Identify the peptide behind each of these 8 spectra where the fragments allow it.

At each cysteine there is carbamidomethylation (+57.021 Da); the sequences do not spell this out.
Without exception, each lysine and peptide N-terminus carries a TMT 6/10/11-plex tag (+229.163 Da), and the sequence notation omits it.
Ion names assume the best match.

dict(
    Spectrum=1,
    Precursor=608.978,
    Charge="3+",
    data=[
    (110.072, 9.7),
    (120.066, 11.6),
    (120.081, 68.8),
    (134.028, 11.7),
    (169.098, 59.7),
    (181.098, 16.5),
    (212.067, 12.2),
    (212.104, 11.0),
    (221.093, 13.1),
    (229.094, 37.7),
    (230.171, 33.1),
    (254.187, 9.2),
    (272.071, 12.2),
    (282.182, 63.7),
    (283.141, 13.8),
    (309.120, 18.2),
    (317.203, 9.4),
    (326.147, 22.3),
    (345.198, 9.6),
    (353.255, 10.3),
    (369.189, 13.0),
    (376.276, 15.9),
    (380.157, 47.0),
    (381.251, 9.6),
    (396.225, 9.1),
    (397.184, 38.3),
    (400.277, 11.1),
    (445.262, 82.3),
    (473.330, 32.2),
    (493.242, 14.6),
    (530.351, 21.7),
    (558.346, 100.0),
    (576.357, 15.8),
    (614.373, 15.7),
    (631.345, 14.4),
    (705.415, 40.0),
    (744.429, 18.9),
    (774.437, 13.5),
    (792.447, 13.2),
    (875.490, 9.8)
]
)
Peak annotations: none
Proposed sequence: unknown

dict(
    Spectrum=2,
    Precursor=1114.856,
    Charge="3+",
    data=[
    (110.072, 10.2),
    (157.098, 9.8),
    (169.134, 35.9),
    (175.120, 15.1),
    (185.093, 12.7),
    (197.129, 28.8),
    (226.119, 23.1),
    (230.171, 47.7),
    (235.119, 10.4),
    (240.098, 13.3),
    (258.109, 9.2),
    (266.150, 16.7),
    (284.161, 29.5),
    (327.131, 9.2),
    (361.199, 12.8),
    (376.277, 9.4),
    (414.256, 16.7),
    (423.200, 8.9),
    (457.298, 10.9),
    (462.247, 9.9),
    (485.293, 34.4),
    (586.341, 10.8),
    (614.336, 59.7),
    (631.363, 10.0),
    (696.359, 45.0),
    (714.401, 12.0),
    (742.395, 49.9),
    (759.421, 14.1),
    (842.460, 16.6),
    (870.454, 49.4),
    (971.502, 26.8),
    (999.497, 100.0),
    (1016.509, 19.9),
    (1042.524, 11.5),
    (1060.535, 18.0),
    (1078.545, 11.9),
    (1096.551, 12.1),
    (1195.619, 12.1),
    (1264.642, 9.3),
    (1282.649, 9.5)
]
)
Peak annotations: none
Proposed sequence: no reliable match

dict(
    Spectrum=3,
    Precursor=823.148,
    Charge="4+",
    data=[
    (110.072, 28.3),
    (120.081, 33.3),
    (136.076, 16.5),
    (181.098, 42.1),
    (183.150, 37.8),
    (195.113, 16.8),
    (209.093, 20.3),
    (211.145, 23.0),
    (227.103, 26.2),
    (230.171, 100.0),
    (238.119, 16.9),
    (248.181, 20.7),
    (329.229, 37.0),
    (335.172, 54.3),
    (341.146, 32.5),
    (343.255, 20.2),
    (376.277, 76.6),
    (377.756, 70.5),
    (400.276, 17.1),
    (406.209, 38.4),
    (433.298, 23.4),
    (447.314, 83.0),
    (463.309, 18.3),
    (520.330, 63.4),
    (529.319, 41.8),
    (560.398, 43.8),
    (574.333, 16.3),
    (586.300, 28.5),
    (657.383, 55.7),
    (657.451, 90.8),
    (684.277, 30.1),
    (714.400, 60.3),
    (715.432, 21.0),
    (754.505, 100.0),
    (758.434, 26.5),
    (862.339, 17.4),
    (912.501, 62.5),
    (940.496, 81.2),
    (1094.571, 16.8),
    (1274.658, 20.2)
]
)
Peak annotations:
* 376.28 = y1 +K
* 447.31 = y2 +A
* 560.40 = y3 +L
* 657.45 = y4 +P
* 329.23 = y4^2
* 754.51 = y5 +P
* 377.76 = y5^2
* 343.26 = b1 +L
* 400.28 = b2 +G
* 529.32 = b3 +E
* 657.38 = b4 +Q
* 714.40 = b5 +G
* 940.50 = b7 +PE
* 1094.57 = b9 +PG
* 1274.66 = b11-98
* 912.50 = a7
* 183.15 = int(PL-28)
* 195.11 = int(PP)
* 209.09 = int(PE-18)
* 211.15 = int(PL)
* 227.10 = int(PE)
* 230.17 = cleaved tag
Proposed sequence: LGEQGPEPGPT(ph)PPQT(ph)PT(ph)PPSTPPLAK
Certainty: 0.55
Runners-up: LGEQGPEPGPT(ph)PPQTPT(ph)PPST(ph)PPLAK (0.10); LGEQGPEPGPT(ph)PPQT(ph)PTPPST(ph)PPLAK (0.05); LGEQGPEPGPTPPQT(ph)PT(ph)PPST(ph)PPLAK (0.05)
These differ only in where the modification sits.

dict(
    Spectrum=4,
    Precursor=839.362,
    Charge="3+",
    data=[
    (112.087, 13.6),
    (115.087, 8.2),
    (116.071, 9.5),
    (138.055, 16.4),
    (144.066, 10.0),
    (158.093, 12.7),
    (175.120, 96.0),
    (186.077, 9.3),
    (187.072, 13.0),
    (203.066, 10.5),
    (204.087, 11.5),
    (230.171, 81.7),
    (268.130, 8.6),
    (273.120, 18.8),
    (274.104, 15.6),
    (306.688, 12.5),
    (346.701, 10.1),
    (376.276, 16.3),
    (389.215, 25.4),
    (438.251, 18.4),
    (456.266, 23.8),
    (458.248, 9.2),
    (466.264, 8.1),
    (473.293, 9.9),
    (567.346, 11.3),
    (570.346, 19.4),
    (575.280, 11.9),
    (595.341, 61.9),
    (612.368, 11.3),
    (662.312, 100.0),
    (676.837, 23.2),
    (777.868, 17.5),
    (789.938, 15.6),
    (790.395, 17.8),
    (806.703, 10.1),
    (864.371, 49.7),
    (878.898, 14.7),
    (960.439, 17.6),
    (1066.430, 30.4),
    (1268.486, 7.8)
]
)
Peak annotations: none
Proposed sequence: unknown

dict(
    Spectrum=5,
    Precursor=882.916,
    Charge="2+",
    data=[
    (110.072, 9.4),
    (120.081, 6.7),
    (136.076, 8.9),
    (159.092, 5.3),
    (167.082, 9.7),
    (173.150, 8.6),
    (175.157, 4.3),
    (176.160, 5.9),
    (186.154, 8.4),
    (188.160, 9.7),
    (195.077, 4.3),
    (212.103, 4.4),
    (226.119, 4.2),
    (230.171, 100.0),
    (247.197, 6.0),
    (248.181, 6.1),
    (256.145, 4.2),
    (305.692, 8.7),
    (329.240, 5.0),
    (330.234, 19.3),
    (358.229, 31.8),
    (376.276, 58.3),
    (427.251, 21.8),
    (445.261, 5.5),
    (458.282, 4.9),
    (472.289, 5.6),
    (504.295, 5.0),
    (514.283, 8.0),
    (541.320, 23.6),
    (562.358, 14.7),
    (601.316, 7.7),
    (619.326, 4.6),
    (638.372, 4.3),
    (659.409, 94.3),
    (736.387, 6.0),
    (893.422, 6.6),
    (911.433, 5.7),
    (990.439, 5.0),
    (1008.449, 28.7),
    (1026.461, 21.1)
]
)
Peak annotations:
* 376.28 = y1 +K
* 562.36 = y2 +W
* 659.41 = y3 +P
* 358.23 = b1 +Q
* 445.26 = b2 +S
* 427.25 = b2-18
* 514.28 = b3-98
* 601.32 = b4-98
* 893.42 = b6-98
* 1008.45 = b7-98
* 330.23 = a1
* 136.08 = immonium Y
* 159.09 = immonium W
* 230.17 = cleaved tag
Proposed sequence: QSS(ph)SYEDPWK
Certainty: 0.60
Runners-up: QSSS(ph)YEDPWK (0.25); QS(ph)SSYEDPWK (0.15)
These differ only in where the modification sits.

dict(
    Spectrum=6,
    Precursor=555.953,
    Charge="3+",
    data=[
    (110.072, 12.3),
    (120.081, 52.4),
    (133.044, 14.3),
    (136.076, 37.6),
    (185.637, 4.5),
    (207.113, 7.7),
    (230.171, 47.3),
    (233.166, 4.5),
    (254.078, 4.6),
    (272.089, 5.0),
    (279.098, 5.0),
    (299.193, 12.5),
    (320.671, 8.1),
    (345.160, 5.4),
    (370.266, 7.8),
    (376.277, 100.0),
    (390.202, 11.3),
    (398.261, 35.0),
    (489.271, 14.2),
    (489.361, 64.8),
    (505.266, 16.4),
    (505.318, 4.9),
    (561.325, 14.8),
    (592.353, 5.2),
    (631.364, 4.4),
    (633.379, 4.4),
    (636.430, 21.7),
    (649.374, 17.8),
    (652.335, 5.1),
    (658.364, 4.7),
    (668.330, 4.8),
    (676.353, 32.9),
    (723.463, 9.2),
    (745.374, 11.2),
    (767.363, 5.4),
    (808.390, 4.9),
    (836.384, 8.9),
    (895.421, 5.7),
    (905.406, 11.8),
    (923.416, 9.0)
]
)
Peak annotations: none
Proposed sequence: no confident match

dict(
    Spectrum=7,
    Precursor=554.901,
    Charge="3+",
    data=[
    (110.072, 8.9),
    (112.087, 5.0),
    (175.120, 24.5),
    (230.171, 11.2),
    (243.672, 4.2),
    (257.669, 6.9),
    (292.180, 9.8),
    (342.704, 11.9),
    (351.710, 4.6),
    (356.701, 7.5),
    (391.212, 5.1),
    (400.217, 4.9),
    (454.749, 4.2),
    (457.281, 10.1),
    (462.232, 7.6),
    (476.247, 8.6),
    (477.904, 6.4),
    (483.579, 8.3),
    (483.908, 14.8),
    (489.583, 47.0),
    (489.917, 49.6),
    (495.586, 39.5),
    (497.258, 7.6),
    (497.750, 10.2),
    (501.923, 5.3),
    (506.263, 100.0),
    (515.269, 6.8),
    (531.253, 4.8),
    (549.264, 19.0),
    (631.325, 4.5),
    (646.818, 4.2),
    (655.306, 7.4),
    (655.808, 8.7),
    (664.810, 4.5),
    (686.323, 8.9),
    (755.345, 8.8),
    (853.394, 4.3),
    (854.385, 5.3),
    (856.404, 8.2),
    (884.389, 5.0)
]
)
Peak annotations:
* 175.12 = y1 +R
* 462.23 = y4 +ASE
* 549.26 = y5 +S
* 686.32 = y6 +H
* 257.67 = b2^2 +QR
* 531.25 = y5-18
* 755.35 = y7-98
* 884.39 = y8-98
* 292.18 = b3-98^2
* 356.70 = b4-98^2
* 110.07 = immonium H
* 112.09 = immonium R-17
* 230.17 = cleaved tag
Proposed sequence: QRS(ph)ES(ph)HSASER
Certainty: 0.95

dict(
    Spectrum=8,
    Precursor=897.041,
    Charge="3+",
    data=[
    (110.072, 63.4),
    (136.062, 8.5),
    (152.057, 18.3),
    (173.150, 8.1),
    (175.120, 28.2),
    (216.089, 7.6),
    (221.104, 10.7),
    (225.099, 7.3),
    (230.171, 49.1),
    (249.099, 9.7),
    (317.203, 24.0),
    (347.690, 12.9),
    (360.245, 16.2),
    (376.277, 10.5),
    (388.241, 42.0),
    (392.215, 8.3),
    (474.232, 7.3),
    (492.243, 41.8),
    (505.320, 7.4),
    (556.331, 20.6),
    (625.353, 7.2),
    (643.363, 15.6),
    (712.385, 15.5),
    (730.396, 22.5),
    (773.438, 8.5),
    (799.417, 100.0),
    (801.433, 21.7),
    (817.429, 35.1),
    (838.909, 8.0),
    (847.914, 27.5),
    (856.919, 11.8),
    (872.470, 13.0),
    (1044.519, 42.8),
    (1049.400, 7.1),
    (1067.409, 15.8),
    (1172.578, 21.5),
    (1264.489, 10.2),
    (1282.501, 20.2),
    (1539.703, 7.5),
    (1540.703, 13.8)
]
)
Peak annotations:
* 175.12 = y1 +R
* 492.24 = y4 +STE
* 317.20 = b1 +S
* 388.24 = b2 +A
* 556.33 = b4 +PA
* 643.36 = b5 +S
* 730.40 = b6 +S
* 801.43 = b7 +A
* 872.47 = b8 +A
* 1044.52 = b10 +GD
* 1172.58 = b11 +Q
* 474.23 = y4-18
* 1282.50 = y12-98
* 625.35 = b5-18
* 712.39 = b6-18
* 360.25 = a2
* 773.44 = a7
* 225.10 = int(HS)
* 110.07 = immonium H
* 230.17 = cleaved tag
Proposed sequence: SAPASSAAGDQHSQGSCS(ph)SDSTER
Certainty: 0.35
Runners-up: SAPASSAAGDQHSQGS(ph)CSSDSTER (0.30); SAPASSAAGDQHSQGSCSS(ph)DSTER (0.20); SAPASSAAGDQHS(ph)QGSCSSDSTER (0.10)
These differ only in where the modification sits.

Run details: Species: Mus musculus. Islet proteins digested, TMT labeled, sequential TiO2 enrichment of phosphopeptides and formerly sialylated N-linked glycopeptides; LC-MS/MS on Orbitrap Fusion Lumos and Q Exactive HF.